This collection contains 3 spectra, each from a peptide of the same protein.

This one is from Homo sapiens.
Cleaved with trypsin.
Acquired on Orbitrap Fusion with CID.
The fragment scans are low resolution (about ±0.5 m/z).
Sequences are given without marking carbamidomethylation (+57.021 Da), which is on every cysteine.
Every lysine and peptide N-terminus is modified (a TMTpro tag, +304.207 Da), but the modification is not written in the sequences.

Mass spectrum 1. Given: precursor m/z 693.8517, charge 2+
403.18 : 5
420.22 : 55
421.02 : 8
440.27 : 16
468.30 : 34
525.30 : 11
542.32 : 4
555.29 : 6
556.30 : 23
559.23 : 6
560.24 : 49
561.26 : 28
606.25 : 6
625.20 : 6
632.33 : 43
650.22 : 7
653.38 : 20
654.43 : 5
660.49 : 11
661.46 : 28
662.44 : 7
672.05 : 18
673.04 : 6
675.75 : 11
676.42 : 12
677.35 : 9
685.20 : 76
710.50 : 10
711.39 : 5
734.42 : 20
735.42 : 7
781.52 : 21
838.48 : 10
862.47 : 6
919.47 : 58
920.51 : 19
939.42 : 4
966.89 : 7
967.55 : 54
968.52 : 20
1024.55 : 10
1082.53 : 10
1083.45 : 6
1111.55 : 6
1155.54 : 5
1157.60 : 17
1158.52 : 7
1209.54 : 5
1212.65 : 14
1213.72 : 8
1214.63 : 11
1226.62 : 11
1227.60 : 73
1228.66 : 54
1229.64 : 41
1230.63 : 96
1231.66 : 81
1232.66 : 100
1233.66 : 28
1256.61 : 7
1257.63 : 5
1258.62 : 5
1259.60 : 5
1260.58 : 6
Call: YGQGAGEGSTR (99%)
Fragment assignments:
  403.18 y4-NH3
  420.22 y4
  421.02 y4 13C
  440.27 a1
  468.30 b1
  525.30 b2
  606.25 y6
  653.38 b3
  654.43 b3 13C
  677.35 y7
  685.20 precursor-H2O²⁺
  710.50 b4
  711.39 b4 13C
  734.42 y8
  735.42 y8 13C
  781.52 b5
  838.48 b6
  862.47 y9
  919.47 y10
  920.51 y10 13C
  967.55 b7
  968.52 b7 13C
  1024.55 b8
  1111.55 b9
  1212.65 b10
  1213.72 b10 13C

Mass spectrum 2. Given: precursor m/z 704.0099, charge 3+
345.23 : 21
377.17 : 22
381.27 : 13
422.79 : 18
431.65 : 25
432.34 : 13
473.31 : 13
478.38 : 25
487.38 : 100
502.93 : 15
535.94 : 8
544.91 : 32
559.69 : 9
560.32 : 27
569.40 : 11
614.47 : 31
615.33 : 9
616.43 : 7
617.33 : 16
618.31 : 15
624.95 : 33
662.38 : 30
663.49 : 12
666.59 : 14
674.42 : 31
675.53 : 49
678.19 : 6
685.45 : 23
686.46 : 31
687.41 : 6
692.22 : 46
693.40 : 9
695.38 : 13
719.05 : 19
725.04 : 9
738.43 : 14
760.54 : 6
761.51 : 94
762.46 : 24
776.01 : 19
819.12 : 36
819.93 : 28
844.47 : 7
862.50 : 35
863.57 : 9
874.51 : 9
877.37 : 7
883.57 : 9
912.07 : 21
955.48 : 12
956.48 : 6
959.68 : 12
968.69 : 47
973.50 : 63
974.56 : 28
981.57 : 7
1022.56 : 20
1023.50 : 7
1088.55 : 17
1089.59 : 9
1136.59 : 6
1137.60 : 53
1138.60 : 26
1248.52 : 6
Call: DLEVTCDPDSGGSQGLR (99%)
Fragment assignments:
  345.23 y3
  381.27 y8²⁺
  473.31 y4
  478.38 y10-H2O²⁺
  487.38 y10²⁺
  535.94 y11-H2O²⁺
  544.91 y11²⁺
  560.32 y5
  617.33 y6
  624.95 y12²⁺
  662.38 b3
  663.49 b3 13C
  666.59 b9-H2O²⁺ or y13-H2O²⁺
  674.42 y7
  675.53 b9²⁺ or y13²⁺
  719.05 b10²⁺
  725.04 y14²⁺
  738.43 b11-H2O²⁺
  761.51 b4 or y8
  776.01 b12²⁺
  844.47 b5-H2O
  862.50 b5
  863.57 b5 13C
  874.51 b14-H2O²⁺
  883.57 b14²⁺
  912.07 b15²⁺
  955.48 y10-H2O
  959.68 b16-H2O²⁺
  968.69 b16²⁺
  973.50 y10
  974.56 y10 13C
  1022.56 b6
  1023.50 b6 13C
  1088.55 y11
  1089.59 y11 13C
  1137.60 b7
  1138.60 b7 13C
  1248.52 y12

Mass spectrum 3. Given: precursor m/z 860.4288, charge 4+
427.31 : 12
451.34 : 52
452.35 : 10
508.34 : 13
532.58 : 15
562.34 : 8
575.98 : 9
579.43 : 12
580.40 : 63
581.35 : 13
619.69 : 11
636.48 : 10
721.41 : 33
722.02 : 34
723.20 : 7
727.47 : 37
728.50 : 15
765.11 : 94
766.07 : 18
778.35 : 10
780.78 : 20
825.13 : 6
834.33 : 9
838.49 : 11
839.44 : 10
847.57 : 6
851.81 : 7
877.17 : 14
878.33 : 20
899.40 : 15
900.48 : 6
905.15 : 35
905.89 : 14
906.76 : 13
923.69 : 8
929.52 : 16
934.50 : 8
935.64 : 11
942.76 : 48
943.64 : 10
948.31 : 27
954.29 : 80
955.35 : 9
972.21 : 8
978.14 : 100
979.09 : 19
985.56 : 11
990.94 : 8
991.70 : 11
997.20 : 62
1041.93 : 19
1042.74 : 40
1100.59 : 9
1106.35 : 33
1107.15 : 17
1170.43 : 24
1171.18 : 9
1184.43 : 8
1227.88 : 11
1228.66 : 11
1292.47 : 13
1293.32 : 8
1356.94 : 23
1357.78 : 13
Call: SFGTRPLSSGFSPEEAQQQDEEFEK (99%)
Fragment assignments:
  427.31 b5²⁺
  451.34 y1
  452.35 y1 13C
  532.58 b7²⁺
  562.34 y2-H2O
  575.98 b8²⁺
  580.40 y2
  581.35 y2 13C
  619.69 b9²⁺
  721.41 b11²⁺
  727.47 y3
  728.50 y3 13C
  765.11 b12²⁺
  838.49 y4-H2O
  878.33 b14²⁺
  942.76 b15²⁺
  978.14 b16²⁺
  985.56 y5
  1041.93 b17²⁺
  1100.59 y6
  1106.35 b18²⁺
  1170.43 b19²⁺
  1227.88 b20²⁺
  1292.47 b21²⁺
  1356.94 b22²⁺

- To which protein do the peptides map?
  182 kDa tankyrase-1-binding protein (TNKS1BP1, Q9C0C2).